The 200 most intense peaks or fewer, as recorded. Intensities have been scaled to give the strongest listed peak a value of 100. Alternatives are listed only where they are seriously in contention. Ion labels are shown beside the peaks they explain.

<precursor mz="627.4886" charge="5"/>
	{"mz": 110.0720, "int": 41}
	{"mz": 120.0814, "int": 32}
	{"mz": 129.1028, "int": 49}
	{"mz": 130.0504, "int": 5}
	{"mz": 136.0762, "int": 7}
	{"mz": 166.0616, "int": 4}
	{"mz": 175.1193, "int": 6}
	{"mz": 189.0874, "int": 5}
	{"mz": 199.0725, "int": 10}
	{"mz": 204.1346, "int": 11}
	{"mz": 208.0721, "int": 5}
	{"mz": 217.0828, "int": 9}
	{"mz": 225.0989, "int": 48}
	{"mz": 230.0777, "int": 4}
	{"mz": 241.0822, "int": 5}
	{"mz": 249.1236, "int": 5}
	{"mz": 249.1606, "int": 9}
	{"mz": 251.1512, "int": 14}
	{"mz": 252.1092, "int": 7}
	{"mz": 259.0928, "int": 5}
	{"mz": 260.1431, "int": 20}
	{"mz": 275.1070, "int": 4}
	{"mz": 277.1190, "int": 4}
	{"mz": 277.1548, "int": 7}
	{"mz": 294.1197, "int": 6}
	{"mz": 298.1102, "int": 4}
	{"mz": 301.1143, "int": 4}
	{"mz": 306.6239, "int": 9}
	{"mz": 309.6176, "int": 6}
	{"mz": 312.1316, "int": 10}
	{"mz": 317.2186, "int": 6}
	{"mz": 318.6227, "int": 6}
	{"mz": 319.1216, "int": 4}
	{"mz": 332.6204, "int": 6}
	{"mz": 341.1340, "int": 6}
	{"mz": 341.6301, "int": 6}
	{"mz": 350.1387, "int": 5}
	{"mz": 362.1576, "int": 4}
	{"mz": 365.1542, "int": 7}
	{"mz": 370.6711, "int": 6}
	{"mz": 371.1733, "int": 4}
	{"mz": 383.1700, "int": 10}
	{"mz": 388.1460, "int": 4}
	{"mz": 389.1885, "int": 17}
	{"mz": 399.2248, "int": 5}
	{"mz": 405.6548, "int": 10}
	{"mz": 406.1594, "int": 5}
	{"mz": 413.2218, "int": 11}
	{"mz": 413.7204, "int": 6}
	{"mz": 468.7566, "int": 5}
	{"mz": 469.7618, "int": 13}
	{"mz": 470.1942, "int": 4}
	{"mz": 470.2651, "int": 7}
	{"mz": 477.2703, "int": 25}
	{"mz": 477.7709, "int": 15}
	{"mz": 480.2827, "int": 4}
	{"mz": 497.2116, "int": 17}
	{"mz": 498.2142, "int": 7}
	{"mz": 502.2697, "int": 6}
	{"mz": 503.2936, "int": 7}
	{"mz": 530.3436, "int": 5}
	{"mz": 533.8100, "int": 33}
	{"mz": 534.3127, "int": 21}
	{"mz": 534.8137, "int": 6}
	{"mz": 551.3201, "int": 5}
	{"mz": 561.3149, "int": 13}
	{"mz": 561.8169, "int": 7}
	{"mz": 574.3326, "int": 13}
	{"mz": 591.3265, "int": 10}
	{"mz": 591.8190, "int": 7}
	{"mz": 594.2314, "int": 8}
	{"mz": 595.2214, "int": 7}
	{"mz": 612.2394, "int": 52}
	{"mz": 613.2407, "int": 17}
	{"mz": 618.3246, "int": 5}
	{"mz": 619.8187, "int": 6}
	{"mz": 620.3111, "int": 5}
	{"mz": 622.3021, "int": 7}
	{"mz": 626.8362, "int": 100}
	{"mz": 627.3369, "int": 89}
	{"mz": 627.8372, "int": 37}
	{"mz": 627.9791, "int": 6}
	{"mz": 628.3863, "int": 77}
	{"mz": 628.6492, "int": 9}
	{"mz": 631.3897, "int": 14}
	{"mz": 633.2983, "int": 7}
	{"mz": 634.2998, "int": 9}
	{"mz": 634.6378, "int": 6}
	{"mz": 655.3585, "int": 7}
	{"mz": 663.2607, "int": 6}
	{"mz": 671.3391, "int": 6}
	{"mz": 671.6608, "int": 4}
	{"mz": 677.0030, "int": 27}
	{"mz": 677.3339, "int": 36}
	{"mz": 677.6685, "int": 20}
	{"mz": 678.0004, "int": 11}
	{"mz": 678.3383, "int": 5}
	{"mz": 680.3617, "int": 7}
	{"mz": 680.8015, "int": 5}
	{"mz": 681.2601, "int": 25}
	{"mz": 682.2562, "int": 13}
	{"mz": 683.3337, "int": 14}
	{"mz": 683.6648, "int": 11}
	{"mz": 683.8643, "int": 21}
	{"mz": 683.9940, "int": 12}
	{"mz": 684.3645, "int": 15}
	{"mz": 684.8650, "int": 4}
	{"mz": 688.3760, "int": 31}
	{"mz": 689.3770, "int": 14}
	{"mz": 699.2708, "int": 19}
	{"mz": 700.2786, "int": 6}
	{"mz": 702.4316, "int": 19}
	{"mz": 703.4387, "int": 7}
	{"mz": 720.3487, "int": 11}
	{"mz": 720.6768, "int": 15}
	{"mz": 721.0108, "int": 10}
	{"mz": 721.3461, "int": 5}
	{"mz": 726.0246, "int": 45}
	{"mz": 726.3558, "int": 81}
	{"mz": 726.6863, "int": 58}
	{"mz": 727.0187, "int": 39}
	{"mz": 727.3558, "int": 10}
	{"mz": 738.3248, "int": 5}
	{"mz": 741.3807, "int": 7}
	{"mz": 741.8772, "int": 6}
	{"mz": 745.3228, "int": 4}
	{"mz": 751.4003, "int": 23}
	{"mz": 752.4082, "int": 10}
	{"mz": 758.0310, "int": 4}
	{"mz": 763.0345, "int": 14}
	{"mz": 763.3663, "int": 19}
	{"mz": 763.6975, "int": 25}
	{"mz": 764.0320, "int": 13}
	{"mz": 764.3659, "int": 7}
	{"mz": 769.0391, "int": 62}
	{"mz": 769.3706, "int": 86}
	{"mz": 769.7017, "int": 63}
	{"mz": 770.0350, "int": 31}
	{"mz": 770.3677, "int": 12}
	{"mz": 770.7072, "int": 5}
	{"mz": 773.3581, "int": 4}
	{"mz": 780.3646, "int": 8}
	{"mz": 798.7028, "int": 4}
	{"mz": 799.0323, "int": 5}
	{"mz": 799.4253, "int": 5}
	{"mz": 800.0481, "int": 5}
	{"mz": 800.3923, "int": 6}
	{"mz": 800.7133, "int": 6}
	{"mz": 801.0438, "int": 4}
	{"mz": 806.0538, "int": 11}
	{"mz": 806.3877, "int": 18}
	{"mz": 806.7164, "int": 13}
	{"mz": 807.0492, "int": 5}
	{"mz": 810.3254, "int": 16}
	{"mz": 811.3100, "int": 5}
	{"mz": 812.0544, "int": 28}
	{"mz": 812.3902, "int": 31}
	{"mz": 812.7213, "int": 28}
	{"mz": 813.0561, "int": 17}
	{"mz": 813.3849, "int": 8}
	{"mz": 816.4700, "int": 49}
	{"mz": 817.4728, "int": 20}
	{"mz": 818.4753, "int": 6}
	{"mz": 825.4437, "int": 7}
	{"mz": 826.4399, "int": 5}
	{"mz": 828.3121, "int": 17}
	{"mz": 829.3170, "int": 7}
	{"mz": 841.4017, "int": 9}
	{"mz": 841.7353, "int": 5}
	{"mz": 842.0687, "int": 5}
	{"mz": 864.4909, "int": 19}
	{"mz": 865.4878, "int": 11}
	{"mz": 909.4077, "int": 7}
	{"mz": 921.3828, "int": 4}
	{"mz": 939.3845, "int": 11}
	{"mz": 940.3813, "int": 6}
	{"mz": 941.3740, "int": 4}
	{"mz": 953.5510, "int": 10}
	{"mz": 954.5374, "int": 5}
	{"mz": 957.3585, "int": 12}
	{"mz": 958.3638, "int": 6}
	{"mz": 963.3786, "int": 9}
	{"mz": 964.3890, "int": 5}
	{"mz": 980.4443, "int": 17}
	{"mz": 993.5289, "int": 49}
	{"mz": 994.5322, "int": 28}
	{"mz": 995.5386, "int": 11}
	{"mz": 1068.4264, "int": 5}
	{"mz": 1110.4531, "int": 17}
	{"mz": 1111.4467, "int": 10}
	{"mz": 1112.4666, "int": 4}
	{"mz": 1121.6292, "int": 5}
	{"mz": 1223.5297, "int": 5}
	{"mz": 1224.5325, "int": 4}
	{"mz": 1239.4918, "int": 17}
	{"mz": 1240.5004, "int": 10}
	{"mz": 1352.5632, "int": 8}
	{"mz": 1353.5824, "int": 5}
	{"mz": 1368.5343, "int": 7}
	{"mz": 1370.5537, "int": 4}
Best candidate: none found

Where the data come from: Taxon: Homo sapiens. Cleavage enzyme: trypsin. Method used for fragmentation: HCD.